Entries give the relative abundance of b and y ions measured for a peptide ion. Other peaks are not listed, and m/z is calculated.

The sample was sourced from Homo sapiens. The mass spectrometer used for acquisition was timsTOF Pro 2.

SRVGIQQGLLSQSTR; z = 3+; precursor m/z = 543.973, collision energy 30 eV
244.140   62 = b2
400.230   100 = b4
413.730   39 = b8^2
431.243   41 = y8^2
513.314   18 = b5
578.289   46 = y5
641.373   43 = b6
691.373   100 = y6
804.457   48 = y7
826.453   71 = b8
861.479   36 = y8
939.537   21 = b9
989.537   21 = y9

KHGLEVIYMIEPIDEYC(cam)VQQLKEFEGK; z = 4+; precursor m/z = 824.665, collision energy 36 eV
332.692   20 = b6^2
333.177   23 = y3
389.235   63 = b7^2
436.267   70 = b4
470.766   100 = b8^2
480.245   19 = y4
536.286   72 = b9^2
553.796   22 = y9^2
565.309   26 = b5
592.828   87 = b10^2
603.330   18 = y10^2
609.288   19 = y5
657.350   26 = b11^2
664.378   36 = b6
683.345   20 = y11^2
705.876   20 = b12^2
737.383   8 = y6
764.877   10 = y12^2
777.462   28 = b7
829.398   34 = y13^2
850.467   9 = y7
886.912   21 = y14^2
940.525   22 = b8
943.454   17 = y15^2
978.525   61 = y8
991.980   90 = y16^2
1056.501   29 = y17^2
1071.566   52 = b9
1095.534   21 = b18^2
1106.584   20 = y9
1113.043   18 = y18^2
1178.564   61 = y19^2
1184.650   43 = b10
1205.652   10 = y10
1260.095   21 = y20^2
1313.692   21 = b11
1365.683   9 = y11
1528.746   18 = y12

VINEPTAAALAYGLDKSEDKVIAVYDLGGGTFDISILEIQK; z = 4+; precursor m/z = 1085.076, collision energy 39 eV
275.171   16 = y2
327.203   13 = b3
388.255   12 = y3
456.245   100 = b4
472.295   20 = y8^2
517.298   24 = y4
630.382   13 = y5
653.866   5 = y11^2
682.377   5 = y12^2
725.383   24 = b7
739.398   19 = y14^2
743.466   16 = y6
795.940   31 = y15^2
830.498   12 = y7
943.582   29 = y8
1051.578   5 = b11
1058.609   29 = y9
1076.580   6 = y20^2
1185.631   18 = b23^2
1205.678   16 = y10
1306.725   5 = y11
1316.697   5 = b25^2
1363.747   18 = y12
1420.768   18 = y13
1430.753   6 = b27^2
1459.263   5 = b28^2
1566.809   11 = b31^2
1697.856   18 = b33^2

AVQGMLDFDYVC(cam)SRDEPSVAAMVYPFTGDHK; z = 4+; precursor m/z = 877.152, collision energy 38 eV
284.172   45 = y2
401.198   66 = y7^2
557.268   18 = y5
600.317   53 = b6
715.344   34 = b7
801.389   16 = y7
964.452   42 = y8
977.440   87 = b9
1035.948   100 = b18^2
1063.521   35 = y9
1396.128   16 = y24^2

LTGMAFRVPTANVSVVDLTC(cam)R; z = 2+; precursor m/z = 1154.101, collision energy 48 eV
549.281   33 = y4
664.308   33 = y5
876.476   90 = b8
1048.546   100 = y9
1530.794   33 = y14

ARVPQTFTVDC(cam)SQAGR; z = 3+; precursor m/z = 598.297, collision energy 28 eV
303.178   51 = y3
327.190   12 = b6^2
327.214   45 = b3
397.167   40 = y7^2
400.724   100 = b7^2
431.236   18 = y4
451.248   46 = b8^2
518.268   85 = y5
552.325   45 = b5
558.296   94 = b10^2
638.311   71 = b11^2
653.373   44 = b6
678.299   50 = y6
793.326   59 = y7
800.441   52 = b7
892.394   60 = y8
901.489   29 = b8
993.442   15 = y9
1000.557   12 = b9
1140.510   34 = y10

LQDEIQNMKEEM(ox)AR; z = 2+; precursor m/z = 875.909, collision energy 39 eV
242.150   52 = b2
357.177   100 = b3
393.191   59 = y3
486.219   79 = b4
522.234   45 = y4
599.304   45 = b5
651.277   69 = y5
727.362   16 = b6
779.372   61 = y6
841.405   60 = b7
910.412   13 = y7
1024.455   32 = y8
1100.541   55 = b9
1152.514   52 = y9
1229.583   37 = b10
1265.598   33 = y10
1394.640   17 = y11
1509.667   32 = y12

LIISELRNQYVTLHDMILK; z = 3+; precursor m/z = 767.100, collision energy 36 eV
227.175   54 = b2
340.259   55 = b3
373.281   54 = y3
378.707   63 = y6^2
435.249   64 = y7^2
485.773   61 = y8^2
504.321   12 = y4
534.314   64 = b9^2
535.307   54 = y9^2
615.846   57 = b10^2
616.839   66 = y10^2
619.348   40 = y5
756.407   11 = y6
815.940   28 = y13^2
872.482   43 = y14^2
898.489   66 = b15^2
939.562   30 = b8
964.009   84 = b16^2
970.539   94 = y8
980.520   74 = y16^2
1020.551   11 = b17^2
1037.062   100 = y17^2
1067.621   25 = b9
1069.607   64 = y9
1077.093   42 = b18^2
1093.604   64 = y18^2
1230.684   12 = b10
1232.671   17 = y10
1430.800   11 = b12

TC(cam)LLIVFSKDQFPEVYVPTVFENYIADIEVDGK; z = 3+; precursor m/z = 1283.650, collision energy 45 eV
319.161   87 = y3
375.170   20 = b3
488.254   59 = b4
547.272   48 = y5
589.318   57 = b10^2
601.338   57 = b5
700.406   19 = b6
726.881   19 = b12^2
775.383   22 = y7
846.420   61 = y8
847.475   20 = b7
889.463   19 = b15^2
905.449   93 = y16^2
954.983   56 = y17^2
970.995   81 = b16^2
1020.529   44 = b17^2
1062.602   100 = b9
1086.049   39 = y19^2
1177.629   24 = b10
1199.097   67 = y21^2
1236.611   22 = y11
1365.653   46 = y12
1502.264   19 = b25^2
1512.722   24 = y13
1575.271   28 = y27^2
1678.851   74 = b14

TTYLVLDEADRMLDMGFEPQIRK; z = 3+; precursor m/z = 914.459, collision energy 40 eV
321.208   100 = y5^2
366.166   25 = b3
479.250   30 = b4
487.775   57 = y8^2
553.295   59 = y9^2
578.318   42 = b5
639.322   44 = b11^2
641.409   48 = y5
691.403   27 = b6
770.452   14 = y6
806.429   48 = b7
917.520   12 = y7
968.474   28 = y16^2
974.542   12 = y8
1025.988   81 = y17^2
1050.984   26 = b18^2
1082.530   54 = y18^2
1105.582   15 = y9
1132.064   56 = y19^2
1220.609   12 = y10
1270.138   52 = y21^2
1320.662   51 = y22^2
1408.678   28 = b12